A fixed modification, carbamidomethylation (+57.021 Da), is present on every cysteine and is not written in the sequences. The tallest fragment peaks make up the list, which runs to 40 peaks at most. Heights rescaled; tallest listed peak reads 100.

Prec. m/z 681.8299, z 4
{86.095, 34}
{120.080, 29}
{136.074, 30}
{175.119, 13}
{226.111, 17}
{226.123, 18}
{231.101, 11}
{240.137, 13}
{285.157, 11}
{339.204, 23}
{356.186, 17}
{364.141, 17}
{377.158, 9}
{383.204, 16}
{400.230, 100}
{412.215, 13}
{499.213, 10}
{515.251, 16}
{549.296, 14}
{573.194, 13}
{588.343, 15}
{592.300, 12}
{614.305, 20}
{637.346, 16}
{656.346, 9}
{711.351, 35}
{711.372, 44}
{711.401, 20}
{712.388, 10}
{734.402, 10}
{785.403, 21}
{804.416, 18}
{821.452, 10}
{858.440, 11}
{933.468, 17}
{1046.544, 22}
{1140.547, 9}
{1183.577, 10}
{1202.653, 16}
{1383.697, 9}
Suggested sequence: MYSYVTEELPQLINANFPVDPQR
Match confidence: uncertain, 60%
Measured neutral mass: 2723.290 Da
Peak assignments:
{86.095, 34} (imm. L/I)
{120.080, 29} (imm. F)
{136.074, 30} (imm. Y)
{175.119, 13} (y1)
{226.111, 17} (none)
{226.123, 18} (none)
{231.101, 11} (none)
{240.137, 13} (none)
{285.157, 11} (none)
{339.204, 23} (none)
{356.186, 17} (y6^2+)
{364.141, 17} (none)
{377.158, 9} (none)
{383.204, 16} (y3-17)
{400.230, 100} (y3)
{412.215, 13} (none)
{499.213, 10} (none)
{515.251, 16} (y4)
{549.296, 14} (none)
{573.194, 13} (none)
{588.343, 15} (none)
{592.300, 12} (none)
{614.305, 20} (none)
{637.346, 16} (none)
{656.346, 9} (none)
{711.351, 35} (none)
{711.372, 44} (y6)
{711.401, 20} (none)
{712.388, 10} (none)
{734.402, 10} (none)
{785.403, 21} (none)
{804.416, 18} (none)
{821.452, 10} (none)
{858.440, 11} (y7)
{933.468, 17} (none)
{1046.544, 22} (none)
{1140.547, 9} (y10-17)
{1183.577, 10} (none)
{1202.653, 16} (none)
{1383.697, 9} (none)

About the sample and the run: The biological source of the sample is Homo sapiens. Recorded for this sample: strain: 201B7 induced pluripotent stem cell line (passage 32); material: cell lysate tryptic digest. Protein digestion was performed with trypsin. MS instrument: TripleTOF 5600.